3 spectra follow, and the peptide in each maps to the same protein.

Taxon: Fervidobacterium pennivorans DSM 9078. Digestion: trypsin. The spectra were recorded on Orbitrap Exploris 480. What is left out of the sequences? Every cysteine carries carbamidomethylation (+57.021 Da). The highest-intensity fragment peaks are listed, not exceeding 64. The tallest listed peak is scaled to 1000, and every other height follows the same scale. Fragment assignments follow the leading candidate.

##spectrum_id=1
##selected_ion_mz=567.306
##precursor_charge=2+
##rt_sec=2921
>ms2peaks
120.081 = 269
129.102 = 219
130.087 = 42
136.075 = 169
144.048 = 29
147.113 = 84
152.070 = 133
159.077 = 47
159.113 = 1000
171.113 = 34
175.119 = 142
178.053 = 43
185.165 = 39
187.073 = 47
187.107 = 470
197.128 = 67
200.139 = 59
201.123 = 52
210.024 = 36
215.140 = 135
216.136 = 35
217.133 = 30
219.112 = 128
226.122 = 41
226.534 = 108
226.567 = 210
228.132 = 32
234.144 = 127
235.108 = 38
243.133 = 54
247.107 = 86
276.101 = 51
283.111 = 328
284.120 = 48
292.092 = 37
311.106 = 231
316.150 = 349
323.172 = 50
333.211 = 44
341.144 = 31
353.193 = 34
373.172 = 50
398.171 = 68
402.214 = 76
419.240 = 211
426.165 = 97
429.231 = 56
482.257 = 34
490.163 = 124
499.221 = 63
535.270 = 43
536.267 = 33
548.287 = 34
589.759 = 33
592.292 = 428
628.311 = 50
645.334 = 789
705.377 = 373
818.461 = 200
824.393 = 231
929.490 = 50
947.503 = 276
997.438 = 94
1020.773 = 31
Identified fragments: 147.11 = y1 +K, 234.14 = y2 +S, 333.21 = y3 +V, 535.27 = y5 +DS, 592.29 = y6 +G, 705.38 = y7 +L, 353.19 = y7^2, 818.46 = y8 +I, 947.50 = y9 +E, 187.11 = b2 +SV, 316.15 = b3 +E, 429.23 = b4 +I, 129.10 = y1-18, 130.09 = y1-17, 216.14 = y2-18, 929.49 = y9-18, 159.11 = a2, 171.11 = internal LG, 215.14 = internal EI-28, 243.13 = internal EI, 373.17 = internal LGDS
Match: SVEILGDSVSK
Conf.: confident, 99%

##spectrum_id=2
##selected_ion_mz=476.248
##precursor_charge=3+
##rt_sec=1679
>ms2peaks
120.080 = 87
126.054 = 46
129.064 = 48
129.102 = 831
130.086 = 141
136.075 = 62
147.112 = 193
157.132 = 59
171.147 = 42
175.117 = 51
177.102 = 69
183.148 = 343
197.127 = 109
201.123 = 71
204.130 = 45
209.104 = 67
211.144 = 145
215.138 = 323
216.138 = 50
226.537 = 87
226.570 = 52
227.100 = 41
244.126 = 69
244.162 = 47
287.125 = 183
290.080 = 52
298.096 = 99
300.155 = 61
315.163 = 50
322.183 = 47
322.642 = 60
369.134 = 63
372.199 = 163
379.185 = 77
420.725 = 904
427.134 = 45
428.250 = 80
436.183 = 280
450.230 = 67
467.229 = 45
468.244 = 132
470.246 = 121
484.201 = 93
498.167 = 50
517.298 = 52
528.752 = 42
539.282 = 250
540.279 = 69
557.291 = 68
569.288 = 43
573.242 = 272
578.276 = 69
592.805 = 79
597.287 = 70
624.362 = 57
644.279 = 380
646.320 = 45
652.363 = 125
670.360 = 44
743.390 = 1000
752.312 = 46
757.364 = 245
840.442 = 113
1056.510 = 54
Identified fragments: 147.11 = y1 +K, 436.18 = y3 +CE, 573.24 = y4 +H, 287.13 = y4^2, 644.28 = y5 +A, 322.64 = y5^2, 757.36 = y6 +L, 379.19 = y6^2, 1056.51 = y9 +DAI, 592.81 = y10^2 +K, 557.29 = b5, 129.10 = y1-18, 130.09 = y1-17, 468.24 = b4-18, 539.28 = b5-18, 652.36 = b6-18, 215.14 = a2, 470.25 = precursor-18^3, 300.16 = internal DAI, 315.16 = internal KDA, 322.18 = internal LAH, 369.13 = internal AHC, 427.13 = internal HCE, 428.25 = internal IKDA
Match: EIKDAILAHCEK
Conf.: confident, 99%

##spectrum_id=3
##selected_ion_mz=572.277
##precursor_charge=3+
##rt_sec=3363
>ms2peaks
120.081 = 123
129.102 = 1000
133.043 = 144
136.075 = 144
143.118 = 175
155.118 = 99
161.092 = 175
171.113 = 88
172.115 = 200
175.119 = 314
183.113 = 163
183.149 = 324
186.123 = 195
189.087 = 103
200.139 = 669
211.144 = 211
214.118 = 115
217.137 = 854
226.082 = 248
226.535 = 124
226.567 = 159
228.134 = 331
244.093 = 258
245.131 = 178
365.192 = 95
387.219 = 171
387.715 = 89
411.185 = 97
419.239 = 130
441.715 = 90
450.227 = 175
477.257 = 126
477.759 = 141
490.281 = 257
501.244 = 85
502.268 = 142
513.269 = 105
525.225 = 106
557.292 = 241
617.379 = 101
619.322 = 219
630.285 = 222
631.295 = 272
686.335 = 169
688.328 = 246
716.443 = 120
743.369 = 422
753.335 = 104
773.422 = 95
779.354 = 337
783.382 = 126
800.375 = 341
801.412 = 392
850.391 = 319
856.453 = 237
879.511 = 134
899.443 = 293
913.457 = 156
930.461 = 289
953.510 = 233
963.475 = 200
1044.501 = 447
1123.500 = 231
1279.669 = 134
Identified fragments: 175.12 = y1 +R, 419.24 = y3 +IM, 490.28 = y4 +A, 619.32 = y5 +E, 779.35 = y6 +C, 850.39 = y7 +A, 963.48 = y8 +L, 1123.50 = y9 +C, 228.13 = b2 +NL, 200.14 = a2, 365.19 = internal INH, 525.23 = internal INHC, 133.04 = imm. C(cam)
Match: NLINHCLACEAIMR
Conf.: confident, 99%
Apparently also in the isolation window: TSPLIEYYR, 2+, precursor 571.30. Ions: 189.09 = b2, 501.24 = y3, 630.29 = y4, 743.37 = y5, 856.45 = y6, 953.51 = y7

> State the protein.
Domain HDIG-containing protein (Ferpe_0948, H9UC15).

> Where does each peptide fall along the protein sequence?
NLINHCLACEAIMR (18-31), SVEILGDSVSK (69-79), EIKDAILAHCEK (80-91).

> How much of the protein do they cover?
The peptides include 37 of the 180 residues of the protein (21%).